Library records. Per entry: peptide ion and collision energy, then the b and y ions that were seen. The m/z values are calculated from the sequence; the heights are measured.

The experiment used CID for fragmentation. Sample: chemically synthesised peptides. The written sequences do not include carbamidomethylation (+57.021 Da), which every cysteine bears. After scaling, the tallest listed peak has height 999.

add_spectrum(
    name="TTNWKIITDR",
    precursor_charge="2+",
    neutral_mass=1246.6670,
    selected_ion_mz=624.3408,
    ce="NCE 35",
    mass_to_charge=np.array([175.119,203.103,290.146,316.164,317.146,373.232,391.194,429.248,466.272,479.771,503.225,504.278,523.293,537.285,573.817,617.362,631.320,744.404,745.457,857.488,931.536,958.536,1045.579,1073.563,1146.627]),
    relInt=np.array([30,44,55,8,118,47,240,43,108,21,313,855,594,41,250,999,42,328,941,166,388,37,217,406,3]),
    annotation=["y1","b2","y2","b5^2","b3","y6^2","y3","b7^2","y7^2","b8^2","b4","y4","y8^2","b9^2","y9^2","y5","b5","b6","y6","b7","y7","b8","y8","b9","y9"]
)

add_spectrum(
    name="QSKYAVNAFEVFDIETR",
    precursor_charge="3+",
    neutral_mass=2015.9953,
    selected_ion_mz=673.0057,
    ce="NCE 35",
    mass_to_charge=np.array([203.108,216.098,254.132,276.167,317.164,339.184,344.193,390.698,396.206,405.209,431.725,440.232,504.753,505.259,507.256,518.293,569.780,578.288,578.293,613.806,619.314,633.320,670.828,677.362,720.362,750.362,755.880,780.389,791.405,806.904,837.412,862.442,879.457,901.460,921.949,944.976,1008.500,1009.510,1138.553,1155.568,1226.605,1237.621,1340.648,1384.690,1499.717,1510.754,1673.817]),
    relInt=np.array([2,11,5,129,8,9,19,32,10,205,90,58,23,185,14,192,440,122,122,24,460,475,1,65,23,343,23,999,47,126,36,175,408,68,130,24,239,177,67,62,9,13,2,1,1,1,1]),
    annotation=["y3^2","b2","b4^2","y2","y5^2","b6^2","b3","y6^2","b7^2","y3","b8^2","y7^2","y8^2","b9^2","b4","y4","b10^2","y9^2","b5","y10^2","b11^2","y5","y11^2","b6","y12^2","b13^2","y13^2","y6","b7","b14^2","y14^2","b8","y7","y15^2","b16^2","y16^2","y8","b9","b10","y9","y10","b11","y11","b12","b13","y13","y14"]
)

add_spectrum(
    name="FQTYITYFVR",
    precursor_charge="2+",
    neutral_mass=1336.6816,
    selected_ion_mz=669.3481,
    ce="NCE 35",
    mass_to_charge=np.array([274.187,276.134,343.187,377.182,421.256,481.261,531.785,540.245,584.319,595.814,653.329,685.367,754.377,798.451,917.440,961.514,1062.562,1064.509,1163.577,1190.620]),
    relInt=np.array([75,766,20,201,288,3,29,137,269,28,374,542,85,446,76,287,657,999,16,9]),
    annotation=["y2","b2","y5^2","b3","y3","y7^2","y8^2","b4","y4","y9^2","b5","y5","b6","y6","b7","y7","y8","b8","b9","y9"]
)

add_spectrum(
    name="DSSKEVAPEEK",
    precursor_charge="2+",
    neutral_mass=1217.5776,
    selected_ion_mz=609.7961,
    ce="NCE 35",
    mass_to_charge=np.array([203.066,274.122,276.155,287.148,290.098,323.656,359.174,401.203,405.198,407.701,418.193,465.251,472.222,502.251,508.767,536.743,547.236,552.283,573.288,646.304,672.356,717.341,801.399,814.394,929.494,943.437,1016.526,1072.479]),
    relInt=np.array([7,7,317,1,73,11,12,56,33,15,75,317,31,895,370,33,227,999,738,273,517,438,759,17,227,441,37,153]),
    annotation=["b2","b5^2","y2","y5^2","b3","b6^2","b7^2","y7^2","y3","b8^2","b4","y8^2","b9^2","y4","y9^2","b10^2","b5","y10^2","y5","b6","y6","b7","y7","b8","y8","b9","y9","b10"]
)

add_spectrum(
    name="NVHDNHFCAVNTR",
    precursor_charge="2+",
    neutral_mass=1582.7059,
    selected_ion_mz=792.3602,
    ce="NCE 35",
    mass_to_charge=np.array([276.167,351.178,359.157,390.210,432.691,434.211,466.204,489.278,548.225,560.315,580.247,617.275,685.805,705.304,717.306,720.346,735.339,864.375,867.414,1004.473,1024.405,1095.443,1118.516,1194.511,1233.543,1308.554,1370.602,1409.602,1469.670]),
    relInt=np.array([11,31,6,60,6,8,71,31,10,93,61,35,999,10,124,196,193,85,281,171,36,37,273,103,224,25,53,13,2]),
    annotation=["y2","b3","b6^2","y3","b7^2","y7^2","b4","y4","b9^2","y5","b5","y10^2","y11^2","b12^2","b6","y6","y12^2","b7","y7","y8","b8","b9","y9","b10","y10","b11","y11","b12","y12"]
)

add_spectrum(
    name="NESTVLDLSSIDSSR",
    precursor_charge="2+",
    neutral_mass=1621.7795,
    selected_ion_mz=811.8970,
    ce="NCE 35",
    mass_to_charge=np.array([244.093,262.151,331.125,349.183,432.173,464.210,490.238,531.241,546.780,577.294,596.314,644.325,664.326,690.354,751.358,754.876,759.352,864.442,872.436,959.468,979.469,1046.500,1092.553,1159.584,1191.622,1274.611,1292.669,1361.643,1379.701,1448.675,1508.744]),
    relInt=np.array([50,16,44,99,15,316,4,98,4,160,5,107,623,37,721,25,153,298,207,248,730,33,999,61,210,78,115,31,164,14,1]),
    annotation=["b2","y2","b3","y3","b4","y4","y9^2","b5","y10^2","y5","y11^2","b6","y6","y13^2","y7","y14^2","b7","y8","b8","b9","y9","b10","y10","b11","y11","b12","y12","b13","y13","b14","y14"]
)

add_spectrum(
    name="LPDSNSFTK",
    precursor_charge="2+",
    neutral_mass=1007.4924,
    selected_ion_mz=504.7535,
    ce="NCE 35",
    mass_to_charge=np.array([147.113,211.144,248.160,326.171,342.172,395.229,399.685,413.203,448.211,482.261,527.246,596.304,614.278,683.336,761.346,798.363,862.394,895.416]),
    relInt=np.array([2,29,8,12,1,6,5,5,999,17,3,15,3,45,5,186,8,125]),
    annotation=["y1","b2","y2","b3","y6^2","y3","y7^2","b4","y8^2","y4","b5","y5","b6","y6","b7","y7","b8","y8"]
)

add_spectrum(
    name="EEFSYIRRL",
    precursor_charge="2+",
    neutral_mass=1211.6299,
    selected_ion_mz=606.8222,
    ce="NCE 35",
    mass_to_charge=np.array([259.092,279.198,288.203,360.729,404.245,406.161,444.304,463.224,477.780,493.193,541.275,542.301,557.388,656.256,720.452,769.340,807.484,925.441,954.552,1081.542,1083.595]),
    relInt=np.array([52,7,57,18,39,14,10,11,999,11,963,700,17,5,11,4,13,82,8,2,1]),
    annotation=["b2","y4^2","y2","y5^2","y6^2","b3","y3","b7^2","y7^2","b4","b8^2","y8^2","y4","b5","y5","b6","y6","b7","y7","b8","y8"]
)

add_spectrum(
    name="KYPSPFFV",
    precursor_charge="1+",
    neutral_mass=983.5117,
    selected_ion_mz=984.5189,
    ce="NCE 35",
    mass_to_charge=np.array([292.166,389.218,412.223,476.250,509.276,596.308,693.361,720.372,856.424,867.440]),
    relInt=np.array([5,4,11,51,542,70,999,51,517,246]),
    annotation=["b2","b3","y3","b4","y4","y5","y6","b6","y7","b7"]
)

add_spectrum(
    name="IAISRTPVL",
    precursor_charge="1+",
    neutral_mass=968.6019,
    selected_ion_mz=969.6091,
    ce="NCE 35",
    mass_to_charge=np.array([298.213,328.223,385.245,429.271,541.346,585.372,642.393,672.404,739.446,785.488,838.515,856.525]),
    relInt=np.array([29,61,35,48,663,44,345,68,17,35,439,999]),
    annotation=["b3","y3","b4","y4","b5","y5","b6","y6","b7","y7","b8","y8"]
)

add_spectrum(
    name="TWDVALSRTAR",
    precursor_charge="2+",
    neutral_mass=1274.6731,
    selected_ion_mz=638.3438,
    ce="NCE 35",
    mass_to_charge=np.array([246.156,288.134,347.204,352.214,387.733,403.161,437.267,465.246,494.780,502.230,503.305,551.288,573.267,587.820,590.337,686.351,703.421,773.383,774.458,873.526,929.484,988.553,1030.532,1101.569]),
    relInt=np.array([10,50,32,10,31,108,999,7,121,14,21,9,141,50,40,92,27,5,35,13,37,32,20,121]),
    annotation=["y2","b2","y3","y6^2","y7^2","b3","y8^2","b8^2","y9^2","b4","y4","b10^2","b5","y10^2","y5","b6","y6","b7","y7","y8","b8","y9","b9","b10"]
)